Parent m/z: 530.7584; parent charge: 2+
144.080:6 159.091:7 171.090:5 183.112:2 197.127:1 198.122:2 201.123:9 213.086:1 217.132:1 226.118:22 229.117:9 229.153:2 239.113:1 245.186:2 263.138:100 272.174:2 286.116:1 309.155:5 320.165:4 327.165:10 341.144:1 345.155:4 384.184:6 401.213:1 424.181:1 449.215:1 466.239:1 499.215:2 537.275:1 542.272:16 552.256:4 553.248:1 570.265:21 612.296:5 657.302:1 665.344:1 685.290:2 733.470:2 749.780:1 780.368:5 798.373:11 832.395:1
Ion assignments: imm W 159.09, PQ-CO internal 198.12, a2 201.12, DP internal 213.09, PQ internal 226.12, b2 229.12, y2 263.14, PQT-H2O internal 309.16, PQT internal 327.17, DPQ internal 341.14, TGW internal 345.16, PQTG internal 384.18, y3 449.22, PQTGW internal 570.27, b6 612.30, b7-H2O 780.37, b7 798.37, y7 832.40
Proposed sequence: IDPQTGWPF
Probability correct: 0.35
Other candidates: none in contention
Precursor neutral mass: 1059.502 Da

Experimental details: Sample organism: Homo sapiens. Experimental condition: strain: HCT116; material: cells; treatment: doxorubicin and biotin; dose: doxorubicin 1 µM; biotin 50 µM; time: 24 h; medium: McCoy's 5A with dialyzed FBS; extract: streptavidin enrichment of biotinylated proteins. Digestion enzyme: trypsin. Which instrument? Q Exactive. The peak lists were processed by MaxQuant, which moves fragments of known charge to their 1+ m/z.